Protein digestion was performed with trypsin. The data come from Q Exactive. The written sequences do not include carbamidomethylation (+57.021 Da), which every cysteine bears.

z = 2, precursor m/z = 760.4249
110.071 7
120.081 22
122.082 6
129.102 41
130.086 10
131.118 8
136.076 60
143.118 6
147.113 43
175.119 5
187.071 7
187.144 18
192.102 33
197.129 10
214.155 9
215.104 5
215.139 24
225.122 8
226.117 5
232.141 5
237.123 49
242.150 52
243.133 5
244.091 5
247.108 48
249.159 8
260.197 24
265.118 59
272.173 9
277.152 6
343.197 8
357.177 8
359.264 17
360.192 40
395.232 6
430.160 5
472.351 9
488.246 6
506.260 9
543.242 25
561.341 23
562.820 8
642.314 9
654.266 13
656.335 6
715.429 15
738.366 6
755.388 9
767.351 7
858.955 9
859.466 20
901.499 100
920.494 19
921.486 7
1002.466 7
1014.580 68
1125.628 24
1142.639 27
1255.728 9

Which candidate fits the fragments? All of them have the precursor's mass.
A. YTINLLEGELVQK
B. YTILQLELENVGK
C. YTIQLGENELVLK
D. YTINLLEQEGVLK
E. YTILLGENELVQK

Option C, YTIQLGENELVLK.

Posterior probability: 99%
Peak assignments:
y1-18 129.10
y1-17 130.09
imm(Y) 136.08
y1 147.11
internal-GE 187.07
internal-TI-28 187.14
internal-TI-18 197.13
internal-IQ-28 214.16
internal-TI 215.14
internal-EL-18 225.12
a2 237.12
internal-IQ 242.15
internal-EL 243.13
internal-EN 244.09
b2-18 247.11
y2 260.20
b2 265.12
internal-TIQ 343.20
internal-NEL 357.18
y3 359.26
b3-18 360.19
internal-GENE 430.16
y4 472.35
b4-18 488.25
b4 506.26
y10-18^2+ 562.82
y6 715.43
y8 901.50
y9 1014.58
y10 1142.64
y11 1255.73